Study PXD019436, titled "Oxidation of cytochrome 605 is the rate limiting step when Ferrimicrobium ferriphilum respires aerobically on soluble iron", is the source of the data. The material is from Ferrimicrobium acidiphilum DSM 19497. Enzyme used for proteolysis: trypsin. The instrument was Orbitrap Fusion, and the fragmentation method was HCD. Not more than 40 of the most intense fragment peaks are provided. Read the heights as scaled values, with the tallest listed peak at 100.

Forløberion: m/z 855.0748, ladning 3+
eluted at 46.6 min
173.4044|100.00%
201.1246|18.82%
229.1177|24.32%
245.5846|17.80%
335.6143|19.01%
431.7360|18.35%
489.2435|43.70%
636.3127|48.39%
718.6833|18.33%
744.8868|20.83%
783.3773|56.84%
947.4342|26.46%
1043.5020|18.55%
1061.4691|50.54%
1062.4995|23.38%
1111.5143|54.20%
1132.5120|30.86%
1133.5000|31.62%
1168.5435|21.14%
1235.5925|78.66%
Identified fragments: b12 1235.5925 | y7 783.3773 | y21^2 1111.5143 | y9 1061.4691 | y6 636.3127 | y5 489.2435 | y10 1132.5120 | b2 229.1177 | a2 201.1246
Likeliest peptide: DLIAEAAGHLDEPVADYFFGAADR
Conf.: 90%
PTMs: none
Chemical formula: C115H167N29O38
Share of listed intensity explained: 56%
Bonds covered: 8 of 23
Protein's organism: Ferrimicrobium acidiphilum
Neutral mass: 2562.203 Da
Stretches of unproven order: D1-L2, A4-E12, P13-V14, D16-Y17, G20-R24